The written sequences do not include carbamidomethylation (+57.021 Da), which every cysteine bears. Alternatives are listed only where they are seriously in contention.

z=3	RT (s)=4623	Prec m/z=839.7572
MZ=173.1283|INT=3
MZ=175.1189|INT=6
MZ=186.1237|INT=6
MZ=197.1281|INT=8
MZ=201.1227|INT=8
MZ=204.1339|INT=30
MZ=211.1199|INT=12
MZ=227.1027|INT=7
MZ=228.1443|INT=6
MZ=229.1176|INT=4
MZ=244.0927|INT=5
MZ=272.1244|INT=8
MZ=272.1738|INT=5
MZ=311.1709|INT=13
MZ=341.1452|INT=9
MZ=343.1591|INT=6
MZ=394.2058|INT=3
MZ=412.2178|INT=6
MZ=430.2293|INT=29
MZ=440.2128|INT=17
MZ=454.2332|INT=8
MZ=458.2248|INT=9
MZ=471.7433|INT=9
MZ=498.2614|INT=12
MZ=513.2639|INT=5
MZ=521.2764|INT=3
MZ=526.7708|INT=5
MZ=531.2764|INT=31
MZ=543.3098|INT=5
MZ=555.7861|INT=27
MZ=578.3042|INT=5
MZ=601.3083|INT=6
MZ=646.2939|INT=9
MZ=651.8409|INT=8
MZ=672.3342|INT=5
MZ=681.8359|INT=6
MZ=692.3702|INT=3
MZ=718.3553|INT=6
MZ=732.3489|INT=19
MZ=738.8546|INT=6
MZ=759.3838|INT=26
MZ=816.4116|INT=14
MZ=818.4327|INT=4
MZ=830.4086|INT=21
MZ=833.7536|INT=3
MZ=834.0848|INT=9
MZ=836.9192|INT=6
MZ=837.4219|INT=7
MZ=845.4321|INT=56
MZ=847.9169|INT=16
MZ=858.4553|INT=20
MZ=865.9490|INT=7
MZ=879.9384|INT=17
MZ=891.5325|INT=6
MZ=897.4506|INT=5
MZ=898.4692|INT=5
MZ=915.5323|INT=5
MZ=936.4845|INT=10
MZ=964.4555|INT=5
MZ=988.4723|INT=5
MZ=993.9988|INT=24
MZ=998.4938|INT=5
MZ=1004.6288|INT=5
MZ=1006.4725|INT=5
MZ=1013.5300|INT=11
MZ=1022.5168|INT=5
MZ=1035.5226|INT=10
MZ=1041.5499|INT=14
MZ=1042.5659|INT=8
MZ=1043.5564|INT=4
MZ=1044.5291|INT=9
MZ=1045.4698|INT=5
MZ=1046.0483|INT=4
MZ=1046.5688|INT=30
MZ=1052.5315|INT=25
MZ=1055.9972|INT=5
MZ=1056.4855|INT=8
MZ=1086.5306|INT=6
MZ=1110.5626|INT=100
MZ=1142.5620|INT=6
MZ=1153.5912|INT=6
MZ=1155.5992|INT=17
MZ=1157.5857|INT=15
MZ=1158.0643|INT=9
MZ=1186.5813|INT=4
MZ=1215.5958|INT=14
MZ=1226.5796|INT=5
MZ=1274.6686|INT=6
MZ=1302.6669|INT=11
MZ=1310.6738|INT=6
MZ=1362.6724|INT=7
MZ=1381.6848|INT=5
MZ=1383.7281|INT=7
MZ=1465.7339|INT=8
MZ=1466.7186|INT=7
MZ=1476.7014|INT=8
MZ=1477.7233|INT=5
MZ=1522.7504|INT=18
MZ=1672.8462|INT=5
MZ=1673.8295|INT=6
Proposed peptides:
* ARPEFMLPVNFYGHVIDTPEGK, probability 0.99
PTMs: none
Chemical formula: C116H173N29O32S
Precursor error: -1.0 ppm
Explained intensity: 58%
Bonds covered: 17 of 21
Source protein: Alpha-1,4 glucan phosphorylase (100117812, A0A7M7H8P1)
Taxon: Nasonia vitripennis
Fragment matches:
204.1339 → y2
430.2293 → y4
531.2764 → y5
646.2939 → y6
759.3838 → y7
858.4553 → y8
498.2614 → y9++
1052.5315 → y10
526.7708 → y10++
1215.5958 → y11
1362.6724 → y12
681.8359 → y12++
1476.7014 → y13
738.8546 → y13++
1672.8462 → y15
836.9192 → y15++
228.1443 → b2
454.2332 → b4
601.3083 → b5
732.3489 → b6
845.4321 → b7
471.7433 → b8++
1041.5499 → b9
521.2764 → b9++
1155.5992 → b10
578.3042 → b10++
1302.6669 → b11
651.8409 → b11++
1465.7339 → b12
1522.7504 → b13
830.4086 → b14++
879.9384 → b15++
936.4845 → b16++
993.9988 → b17++
1044.5291 → b18++
1157.5857 → b20++
186.1237 → y2-H2O
412.2178 → y4-H2O
513.2639 → y5-H2O
1035.5226 → y10-NH3
211.1199 → b2-NH3
1274.6686 → a11
833.7536 → p-H2O+++
834.0848 → p-NH3+++
197.1281 → PV internal
201.1227 → ID-CO internal
227.1027 → PE internal
229.1176 → ID internal
311.1709 → PVN internal
837.4219 → y15++ 13C

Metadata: The sample material stems from Nasonia vitripennis. Digested with trypsin. Data acquired on Q Exactive HF.